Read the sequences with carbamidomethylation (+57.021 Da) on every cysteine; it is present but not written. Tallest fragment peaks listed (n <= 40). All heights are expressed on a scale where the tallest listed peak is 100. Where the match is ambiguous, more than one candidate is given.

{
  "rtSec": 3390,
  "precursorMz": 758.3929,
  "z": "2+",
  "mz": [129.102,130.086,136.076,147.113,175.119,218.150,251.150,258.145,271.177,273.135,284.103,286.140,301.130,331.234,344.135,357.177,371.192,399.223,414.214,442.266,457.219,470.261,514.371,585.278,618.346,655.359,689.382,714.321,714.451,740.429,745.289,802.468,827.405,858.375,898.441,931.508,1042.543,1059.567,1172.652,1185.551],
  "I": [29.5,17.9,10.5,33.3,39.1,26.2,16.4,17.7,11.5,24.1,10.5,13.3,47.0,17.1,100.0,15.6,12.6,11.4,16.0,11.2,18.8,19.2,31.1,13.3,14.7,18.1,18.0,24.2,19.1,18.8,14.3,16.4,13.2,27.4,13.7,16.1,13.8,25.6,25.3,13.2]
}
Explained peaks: 129.102: y1-H2O | 130.086: y1-NH3 | 136.076: immonium Y | 147.113: y1 | 218.150: y2 | 251.150: int. HL | 331.234: y3 | 344.135: b2 | 371.192: int. LQE | 442.266: y4-H2O | 457.219: b3 | 585.278: b4 | 618.346: y6 | 655.359: y12^2 | 689.382: y7 | 714.321: b5 | 802.468: y8 | 827.405: b6 | 898.441: b7 | 931.508: y9 | 1042.543: y10-NH3 | 1059.567: y10 | 1172.652: y11 | 1185.551: b10
Best hit: [+43.0058]-YHLQELASAELAK
How sure: 99%
Elemental formula: C67H106N18O22
Intensity explained: 61%
Residues whose order the peaks leave open: S8-E10

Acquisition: Organism: Homo sapiens. Conditions of this sample: clinical group: histologically normal; time: adult; material: CD4+ T cells; extract: basic reversed-phase peptide fractionation; method: basic reversed-phase fractionation, LTQ Orbitrap Elite; fraction: 06. These are HCD spectra.